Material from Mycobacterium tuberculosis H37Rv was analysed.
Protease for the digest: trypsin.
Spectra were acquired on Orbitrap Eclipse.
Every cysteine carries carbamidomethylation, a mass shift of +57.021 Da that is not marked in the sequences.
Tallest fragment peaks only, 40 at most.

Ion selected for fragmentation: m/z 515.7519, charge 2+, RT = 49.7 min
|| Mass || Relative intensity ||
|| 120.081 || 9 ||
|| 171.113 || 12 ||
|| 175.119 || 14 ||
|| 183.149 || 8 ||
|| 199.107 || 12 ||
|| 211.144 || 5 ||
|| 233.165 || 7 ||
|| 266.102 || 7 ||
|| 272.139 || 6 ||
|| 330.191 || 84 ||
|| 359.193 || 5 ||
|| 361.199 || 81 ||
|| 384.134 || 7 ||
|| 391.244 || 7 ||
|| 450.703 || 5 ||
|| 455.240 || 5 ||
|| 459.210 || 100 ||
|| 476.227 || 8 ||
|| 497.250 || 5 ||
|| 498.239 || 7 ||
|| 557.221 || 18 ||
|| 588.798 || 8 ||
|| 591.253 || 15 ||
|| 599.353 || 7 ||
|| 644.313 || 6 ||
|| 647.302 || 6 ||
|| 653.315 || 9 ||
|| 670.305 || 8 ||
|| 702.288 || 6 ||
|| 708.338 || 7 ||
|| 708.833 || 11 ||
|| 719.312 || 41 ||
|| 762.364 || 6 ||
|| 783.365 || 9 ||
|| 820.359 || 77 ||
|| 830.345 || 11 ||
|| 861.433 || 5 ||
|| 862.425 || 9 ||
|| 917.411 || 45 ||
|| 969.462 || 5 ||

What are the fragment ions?
171.11 [internal PT-CO]; 175.12 [y1+]; 183.15 [a2+]; 199.11 [internal PT]; 211.14 [b2+]; 361.20 [y2+]; 459.21 [y7++]; 476.23 [y3+]; 557.22 [internal PTQDD]; 591.25 [y4+]; 670.31 [b6+]; 702.29 [y5-NH3+]; 719.31 [y5+]; 820.36 [y6+]; 917.41 [y7+]

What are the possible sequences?
1. IPTQDDWR, 0.99